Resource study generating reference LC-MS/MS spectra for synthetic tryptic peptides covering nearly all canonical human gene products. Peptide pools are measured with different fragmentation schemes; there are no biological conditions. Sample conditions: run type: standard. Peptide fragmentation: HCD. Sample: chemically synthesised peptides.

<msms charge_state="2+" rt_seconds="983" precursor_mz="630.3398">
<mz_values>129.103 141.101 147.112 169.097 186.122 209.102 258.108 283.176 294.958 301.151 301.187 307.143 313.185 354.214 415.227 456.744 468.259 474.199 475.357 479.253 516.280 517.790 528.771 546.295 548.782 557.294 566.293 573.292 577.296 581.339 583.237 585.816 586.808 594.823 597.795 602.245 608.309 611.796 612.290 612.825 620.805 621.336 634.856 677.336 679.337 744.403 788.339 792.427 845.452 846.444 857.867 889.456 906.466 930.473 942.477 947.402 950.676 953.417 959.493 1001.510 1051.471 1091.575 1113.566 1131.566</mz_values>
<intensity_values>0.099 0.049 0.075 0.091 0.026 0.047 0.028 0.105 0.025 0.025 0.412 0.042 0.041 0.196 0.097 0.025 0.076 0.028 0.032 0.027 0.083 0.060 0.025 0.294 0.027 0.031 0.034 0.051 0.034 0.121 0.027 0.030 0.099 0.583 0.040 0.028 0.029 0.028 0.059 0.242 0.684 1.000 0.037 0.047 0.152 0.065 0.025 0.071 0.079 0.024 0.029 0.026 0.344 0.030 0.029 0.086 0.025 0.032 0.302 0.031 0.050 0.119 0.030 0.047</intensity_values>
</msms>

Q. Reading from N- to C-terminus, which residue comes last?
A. Lysine, written K.

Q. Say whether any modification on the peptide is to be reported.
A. No, nothing to report.

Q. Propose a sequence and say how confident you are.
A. APGKNLYTNPGK (prob. 0.99)

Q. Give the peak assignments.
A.
147.11  y1 +K
301.19  y3 +PG
415.23  y4 +N
516.28  y5 +T
679.34  y6 +Y
792.43  y7 +L
906.47  y8 +N
517.79  y9 2+ +K
1091.58  y10 +G
546.30  y10 2+
594.82  y11 2+ +P
169.10  b2 +AP
354.21  b4 +GK
468.26  b5 +N
581.34  b6 +L
744.40  b7 +Y
845.45  b8 +T
959.49  b9 +N
528.77  b10 2+ +P
1113.57  b11 +G
557.29  b11 2+
129.10  y1-H2O
186.12  y2-H2O
283.18  y3-H2O
585.82  y11-H2O 2+
942.48  b9-NH3
548.78  b11-NH3 2+
141.10  a2
621.34  prec-H2O 2+

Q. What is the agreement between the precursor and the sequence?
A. From the calculated m/z, 630.3408, an error of -1.5 ppm follows.

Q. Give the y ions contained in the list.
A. y1, y3, y4, y5, y6, y7, y8, y9, y10 and y11.

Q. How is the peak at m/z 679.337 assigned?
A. The signal at m/z 679.337 is annotated y6: the last 6 residues (YTNPGK), charge 1+.

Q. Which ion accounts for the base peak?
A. That peak, m/z 621.336, is prec-H2O 2+: the whole peptide after loss of water.